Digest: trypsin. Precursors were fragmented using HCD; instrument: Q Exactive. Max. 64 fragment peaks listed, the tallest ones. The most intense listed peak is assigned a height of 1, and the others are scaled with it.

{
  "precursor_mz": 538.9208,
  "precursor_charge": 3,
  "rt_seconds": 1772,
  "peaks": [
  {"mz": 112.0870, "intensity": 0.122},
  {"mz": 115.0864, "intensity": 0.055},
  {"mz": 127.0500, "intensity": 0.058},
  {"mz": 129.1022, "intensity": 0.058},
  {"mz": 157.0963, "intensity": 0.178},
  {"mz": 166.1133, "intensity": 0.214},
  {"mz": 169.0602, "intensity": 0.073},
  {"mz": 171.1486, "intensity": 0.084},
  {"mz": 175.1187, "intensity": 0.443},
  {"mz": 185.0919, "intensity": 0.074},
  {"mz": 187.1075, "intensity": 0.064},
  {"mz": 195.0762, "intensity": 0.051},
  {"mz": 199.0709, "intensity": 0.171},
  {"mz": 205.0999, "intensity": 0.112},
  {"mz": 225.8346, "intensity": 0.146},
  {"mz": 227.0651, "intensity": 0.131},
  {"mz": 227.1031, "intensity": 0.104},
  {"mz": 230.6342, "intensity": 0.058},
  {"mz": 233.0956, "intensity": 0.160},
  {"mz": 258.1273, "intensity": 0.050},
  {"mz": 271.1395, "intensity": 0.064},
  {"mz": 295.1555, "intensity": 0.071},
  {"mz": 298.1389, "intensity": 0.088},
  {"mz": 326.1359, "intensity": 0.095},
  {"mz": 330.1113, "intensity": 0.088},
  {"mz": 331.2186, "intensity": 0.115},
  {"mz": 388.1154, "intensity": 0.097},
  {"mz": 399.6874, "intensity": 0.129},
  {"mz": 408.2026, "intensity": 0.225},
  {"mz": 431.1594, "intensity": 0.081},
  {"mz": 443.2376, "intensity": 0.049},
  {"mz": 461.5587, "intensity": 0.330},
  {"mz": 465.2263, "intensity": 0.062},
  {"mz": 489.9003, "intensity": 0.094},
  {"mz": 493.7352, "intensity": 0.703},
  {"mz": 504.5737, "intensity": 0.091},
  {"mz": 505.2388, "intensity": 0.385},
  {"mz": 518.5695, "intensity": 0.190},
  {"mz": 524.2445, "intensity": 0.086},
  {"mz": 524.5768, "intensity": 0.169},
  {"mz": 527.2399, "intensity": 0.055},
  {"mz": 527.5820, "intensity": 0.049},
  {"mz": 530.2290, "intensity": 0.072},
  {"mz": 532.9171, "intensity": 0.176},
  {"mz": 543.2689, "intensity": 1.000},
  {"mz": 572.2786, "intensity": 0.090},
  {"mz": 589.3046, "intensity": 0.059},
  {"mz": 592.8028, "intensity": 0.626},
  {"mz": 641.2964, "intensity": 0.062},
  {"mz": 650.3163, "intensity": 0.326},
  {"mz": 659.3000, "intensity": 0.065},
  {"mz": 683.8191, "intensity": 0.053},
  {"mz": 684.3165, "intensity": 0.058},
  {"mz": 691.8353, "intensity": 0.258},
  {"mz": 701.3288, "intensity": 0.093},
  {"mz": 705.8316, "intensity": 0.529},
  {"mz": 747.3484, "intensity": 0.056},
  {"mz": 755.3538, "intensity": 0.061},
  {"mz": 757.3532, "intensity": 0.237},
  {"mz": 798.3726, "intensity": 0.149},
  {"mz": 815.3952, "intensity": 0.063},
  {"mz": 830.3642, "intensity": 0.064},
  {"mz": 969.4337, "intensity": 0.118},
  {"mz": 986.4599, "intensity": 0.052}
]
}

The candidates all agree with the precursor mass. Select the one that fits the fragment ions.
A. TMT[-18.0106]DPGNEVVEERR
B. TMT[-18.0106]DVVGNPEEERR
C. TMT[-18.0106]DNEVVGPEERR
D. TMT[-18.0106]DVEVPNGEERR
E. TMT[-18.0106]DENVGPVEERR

Final answer: B, TMT[-18.0106]DVVGNPEEERR.

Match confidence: 85%
Labelled peaks:
  175.1187 y1
  331.2186 y2
  166.1133 y2^2
  230.6342 y3^2
  589.3046 y4
  295.1555 y4^2
  815.3952 y6
  408.2026 y6^2
  465.2263 y7^2
  986.4599 y8
  493.7352 y8^2
  543.2689 y9^2
  592.8028 y10^2
  650.3163 y11^2
  691.8353 y12^2
  461.5587 y12^3
  757.3532 y13^2
  505.2388 y13^3
  233.0956 b2
  431.1594 b4
  530.2290 b5
  443.2376 y3-NH3
  572.2786 y4-NH3
  798.3726 y6-NH3
  399.6874 y6-NH3^2
  969.4337 y8-NH3
  205.0999 a2
  532.9171 precursor-H2O^3
  129.1022 internal VG-CO
  157.0963 internal VG
  199.0709 internal T[-18.0106]D
  227.1031 internal PE
  271.1395 internal VGN
  298.1389 internal T[-18.0106]DV
  330.1113 internal MT[-18.0106]D
  112.0870 imm. R-NH3